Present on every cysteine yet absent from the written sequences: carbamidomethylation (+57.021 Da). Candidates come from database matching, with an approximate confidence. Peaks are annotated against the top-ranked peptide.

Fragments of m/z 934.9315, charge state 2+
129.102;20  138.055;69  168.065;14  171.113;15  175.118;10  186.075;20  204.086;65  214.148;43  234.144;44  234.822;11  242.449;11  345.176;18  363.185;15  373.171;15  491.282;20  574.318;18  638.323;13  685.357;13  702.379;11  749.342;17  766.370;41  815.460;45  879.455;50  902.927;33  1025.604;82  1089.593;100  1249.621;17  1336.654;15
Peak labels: 234.144 -> y2; 363.185 -> y3; 491.282 -> y4; 638.323 -> y5; 766.370 -> y6; 879.455 -> y7; 1089.593 -> y9; 1249.621 -> y10; 1336.654 -> y11; 171.113 -> b2; 373.171 -> b4; 129.102 -> y1-H2O; 345.176 -> y3-H2O; 574.318 -> y5-CH4SO; 702.379 -> y6-CH4SO; 749.342 -> y6-NH3; 815.460 -> y7-CH4SO; 902.927 -> precursor-CH4SO^2+
Shortlist:
- LGSDCSCPILQM(ox)KESK, very strong
Mods: oxidation on M12
Calculated mass: 1867.8478 Da
Precursor mass error: +0.3 ppm
Matched intensity: 60%
Backbone bonds with an ion: 11 of 15
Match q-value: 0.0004
Precursor neutral mass: 1867.848 Da

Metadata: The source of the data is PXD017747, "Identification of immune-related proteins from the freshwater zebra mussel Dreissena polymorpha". The material is from Dreissena polymorpha. The protease here was trypsin. The measurements were made on Q Exactive HF.